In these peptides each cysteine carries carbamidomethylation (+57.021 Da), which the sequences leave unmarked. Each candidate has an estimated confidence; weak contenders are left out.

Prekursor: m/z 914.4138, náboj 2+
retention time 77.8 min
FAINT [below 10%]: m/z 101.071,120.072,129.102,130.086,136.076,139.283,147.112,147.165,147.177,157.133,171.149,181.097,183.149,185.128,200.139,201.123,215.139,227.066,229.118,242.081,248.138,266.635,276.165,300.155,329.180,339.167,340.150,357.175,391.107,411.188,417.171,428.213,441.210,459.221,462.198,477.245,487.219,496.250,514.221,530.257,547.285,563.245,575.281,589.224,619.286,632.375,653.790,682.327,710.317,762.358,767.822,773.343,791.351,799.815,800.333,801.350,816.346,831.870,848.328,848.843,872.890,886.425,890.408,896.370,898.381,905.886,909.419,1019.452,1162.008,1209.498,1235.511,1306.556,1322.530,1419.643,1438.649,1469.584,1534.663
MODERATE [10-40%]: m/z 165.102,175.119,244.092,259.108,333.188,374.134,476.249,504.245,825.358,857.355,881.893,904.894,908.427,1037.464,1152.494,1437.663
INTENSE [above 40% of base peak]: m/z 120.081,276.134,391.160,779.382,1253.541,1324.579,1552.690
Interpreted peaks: {"175.119": "y1", "276.165": "y2", "333.188": "y3", "496.250": "y4", "682.327": "y5", "779.382": "y6", "908.427": "y7", "1037.464": "y8", "1152.494": "y9", "1253.541": "y10", "1324.579": "y11", "1437.663": "y12", "276.134": "b2", "391.160": "b3", "504.245": "b4", "575.281": "b5", "791.351": "b7", "762.358": "y6-17", "890.408": "y7-18", "1019.452": "y8-18", "1306.556": "y11-18", "653.790": "y11-18^2", "1419.643": "y12-18", "831.870": "y14-18^2", "259.108": "b2-17", "374.134": "b3-17", "487.219": "b4-17", "773.343": "b7-18", "248.138": "a2", "476.249": "a4", "547.285": "a5", "157.133": "internal IA-28", "185.128": "internal IA", "201.123": "internal DI-28", "229.118": "internal DI", "244.092": "internal QD", "300.155": "internal DIA", "357.175": "internal QDI", "428.213": "internal QDIA", "101.071": "imm(Q)", "120.081": "imm(F)", "136.076": "imm(Y)"}
Top hit: FQDIATDEEPWYGTR
Confidence: 0.99
Calculated mass: 1826.8111 Da
Matched intensity: 71%
Bonds covered: 13 of 14
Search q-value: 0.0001
Protein's organism: Marchantia polymorpha
Neutral mass: 1826.813 Da
Stretches of unproven order: F1-Q2

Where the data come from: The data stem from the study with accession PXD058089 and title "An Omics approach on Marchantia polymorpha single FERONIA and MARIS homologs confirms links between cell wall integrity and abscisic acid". The specimen is from Marchantia polymorpha. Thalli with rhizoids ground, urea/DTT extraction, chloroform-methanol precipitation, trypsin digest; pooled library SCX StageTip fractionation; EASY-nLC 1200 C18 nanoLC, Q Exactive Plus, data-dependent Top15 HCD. Experimental condition: run type: fraction series; material: thallus with rhizoids; pooled conditions: Tak-1, Tak-2, Mpfer-1, Mpmri-1; extract: strong cation exchange fractionation; fraction: SCX fraction 6. Proteolysis was carried out with trypsin. Setup: Q Exactive Plus, HCD.